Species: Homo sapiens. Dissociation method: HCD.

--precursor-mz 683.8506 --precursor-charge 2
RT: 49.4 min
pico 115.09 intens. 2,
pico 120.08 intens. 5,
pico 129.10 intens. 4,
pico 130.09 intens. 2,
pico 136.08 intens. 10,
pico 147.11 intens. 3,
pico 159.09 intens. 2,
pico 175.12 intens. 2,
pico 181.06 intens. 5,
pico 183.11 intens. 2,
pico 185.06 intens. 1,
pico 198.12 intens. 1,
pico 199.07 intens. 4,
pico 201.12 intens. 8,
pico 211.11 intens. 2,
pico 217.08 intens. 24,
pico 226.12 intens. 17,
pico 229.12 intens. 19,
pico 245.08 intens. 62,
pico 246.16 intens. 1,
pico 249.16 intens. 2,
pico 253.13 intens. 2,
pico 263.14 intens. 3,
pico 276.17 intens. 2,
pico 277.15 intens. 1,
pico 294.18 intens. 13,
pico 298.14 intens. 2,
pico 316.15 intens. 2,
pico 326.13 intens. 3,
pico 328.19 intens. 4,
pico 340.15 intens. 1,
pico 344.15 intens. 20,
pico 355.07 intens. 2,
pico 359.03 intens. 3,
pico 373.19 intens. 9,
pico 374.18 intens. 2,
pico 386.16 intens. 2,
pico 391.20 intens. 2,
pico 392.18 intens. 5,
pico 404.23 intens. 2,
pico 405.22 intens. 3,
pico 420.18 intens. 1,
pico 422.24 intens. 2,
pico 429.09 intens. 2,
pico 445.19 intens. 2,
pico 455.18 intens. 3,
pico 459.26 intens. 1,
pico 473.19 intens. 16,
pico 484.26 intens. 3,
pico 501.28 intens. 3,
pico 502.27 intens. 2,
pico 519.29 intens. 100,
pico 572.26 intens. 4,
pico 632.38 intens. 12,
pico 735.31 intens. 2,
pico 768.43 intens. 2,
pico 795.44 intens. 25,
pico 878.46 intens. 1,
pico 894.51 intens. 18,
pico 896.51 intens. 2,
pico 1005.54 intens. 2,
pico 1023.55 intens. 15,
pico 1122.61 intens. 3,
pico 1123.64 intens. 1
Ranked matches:
1) DEVEVYIPQFK (very strong, 99%)
PTMs: none | Precursor error: +3.7 ppm | Explained intensity: 89% | Protein match: Plasminogen activator inhibitor 2 (SERPINB2, P05120) | Residues: 303-313 | Observed mass: 1365.687 Da | Stretches of unproven order: D1-E2
Ion assignments: 120.08 F immonium, 129.10 y1-18, 130.09 y1-17, 136.08 Y immonium, 147.11 y1, 198.12 internal-PQ-28, 201.12 internal-EV-28, 211.11 internal-EV-18, 217.08 a2, 226.12 internal-PQ, 229.12 internal-EV, 245.08 b2, 263.14 internal-VY, 276.17 y2-18, 277.15 y2-17, 294.18 y2, 316.15 a3, 326.13 b3-18, 328.19 internal-VEV, 344.15 b3, 373.19 internal-PQF, 392.18 internal-EVY, 404.23 y3-18, 405.22 y3-17, 422.24 y3, 445.19 a4, 455.18 b4-18, 473.19 b4, 501.28 y4-18, 502.27 y4-17, 519.29 y4, 572.26 b5, 632.38 y5, 735.31 b6, 795.44 y6, 894.51 y7, 1005.54 y8-18, 1023.55 y8, 1122.61 y9